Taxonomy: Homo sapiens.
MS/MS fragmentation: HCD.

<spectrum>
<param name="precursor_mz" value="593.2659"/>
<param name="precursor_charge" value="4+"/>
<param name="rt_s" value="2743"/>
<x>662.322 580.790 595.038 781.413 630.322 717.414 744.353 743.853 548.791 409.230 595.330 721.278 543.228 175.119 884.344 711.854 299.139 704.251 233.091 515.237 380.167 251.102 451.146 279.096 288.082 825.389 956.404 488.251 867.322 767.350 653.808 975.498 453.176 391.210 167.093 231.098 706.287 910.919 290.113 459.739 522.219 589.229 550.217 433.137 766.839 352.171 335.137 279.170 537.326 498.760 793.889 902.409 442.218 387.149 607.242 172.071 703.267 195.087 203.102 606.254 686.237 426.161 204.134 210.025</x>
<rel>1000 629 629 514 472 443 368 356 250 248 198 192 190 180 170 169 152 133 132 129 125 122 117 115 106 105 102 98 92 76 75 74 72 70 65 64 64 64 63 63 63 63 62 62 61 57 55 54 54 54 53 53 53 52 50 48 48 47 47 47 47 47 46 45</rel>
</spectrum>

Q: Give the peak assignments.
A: 175.12 = y1 +R, 409.23 = y3 +PH, 537.33 = y4 +K, 781.41 = y6 +PM[+15.9949], 391.21 = y6++, 459.74 = y7++ +H, 975.50 = y8 +G, 488.25 = y8++, 580.79 = y10++ +GQ, 662.32 = y11++ +Y, 743.85 = y12++ +Y, 825.39 = y13++ +Y, 910.92 = y15++ +GN, 279.10 = b2 +YD, 451.15 = b4 +GD, 550.22 = b5 +V, 607.24 = b6 +G, 721.28 = b7 +N, 884.34 = b8 +Y, 717.41 = y6-CH4SO, 548.79 = y10-CH4SO++, 630.32 = y11-CH4SO++, 653.81 = y11-NH3++, 711.85 = y12-CH4SO++, 902.41 = y15-NH3++, 433.14 = b4-H2O, 589.23 = b6-H2O, 703.27 = b7-H2O, 704.25 = b7-NH3, 867.32 = b8-NH3, 251.10 = a2, 522.22 = a5, 167.09 = int(GH-CO), 172.07 = int(GN), 195.09 = int(GH), 288.08 = int(DGD), 335.14 = int(GNY), 380.17 = int(GQGH), 387.15 = int(DGDV), 744.35 = y12++ 13C

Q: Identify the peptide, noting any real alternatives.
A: YDGDVGNYYYGQGHPM[+15.9949]KPHR, near certain

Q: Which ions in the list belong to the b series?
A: b2, b4, b5, b6, b7 and b8.

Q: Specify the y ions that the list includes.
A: y1, y3, y4, y6, y7, y8, y10, y11, y12, y13 and y15.

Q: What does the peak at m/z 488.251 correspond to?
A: mz=488.251; ion=y8++; description=the last 8 residues (GHPMKPHR), charge 2+